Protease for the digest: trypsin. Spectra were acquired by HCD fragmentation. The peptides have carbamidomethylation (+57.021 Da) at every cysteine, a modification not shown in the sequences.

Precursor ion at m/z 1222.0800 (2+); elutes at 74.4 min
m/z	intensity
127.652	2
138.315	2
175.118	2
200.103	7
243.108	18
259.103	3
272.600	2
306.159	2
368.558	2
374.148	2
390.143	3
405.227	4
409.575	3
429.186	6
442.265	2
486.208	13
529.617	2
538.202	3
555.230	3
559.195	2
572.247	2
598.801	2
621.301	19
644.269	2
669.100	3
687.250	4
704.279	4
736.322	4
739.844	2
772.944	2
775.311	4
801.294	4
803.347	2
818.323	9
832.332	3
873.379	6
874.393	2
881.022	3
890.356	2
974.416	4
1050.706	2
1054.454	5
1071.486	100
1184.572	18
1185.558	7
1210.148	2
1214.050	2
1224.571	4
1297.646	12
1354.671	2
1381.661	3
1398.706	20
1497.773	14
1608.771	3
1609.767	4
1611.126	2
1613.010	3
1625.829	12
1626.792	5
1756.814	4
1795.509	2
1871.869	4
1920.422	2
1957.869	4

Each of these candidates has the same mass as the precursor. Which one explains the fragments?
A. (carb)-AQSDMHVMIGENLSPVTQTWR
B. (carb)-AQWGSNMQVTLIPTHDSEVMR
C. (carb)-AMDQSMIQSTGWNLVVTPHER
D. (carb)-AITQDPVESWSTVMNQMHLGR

B, (carb)-AQWGSNMQVTLIPTHDSEVMR. Matched b and y fragment ions: 2 for A, 16 for B, 1 for C and 2 for D.

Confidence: 99%
Ion assignments: 175.118 [y(1)], 243.108 [b(2)], 259.103 [internal GSN], 306.159 [y(2)], 374.148 [internal NMQ], 390.143 [internal GSNM], 405.227 [y(3)], 429.186 [b(3)], 442.265 [internal QVTL], 486.208 [b(4)], 555.230 [b(5)-18], 621.301 [y(5)], 736.322 [y(6)], 801.294 [b(7)-17], 818.323 [b(7)], 873.379 [y(7)], 1054.454 [y(9)-17], 1071.486 [y(9)], 1184.572 [y(10)], 1297.646 [y(11)], 1398.706 [y(12)], 1497.773 [y(13)], 1625.829 [y(14)]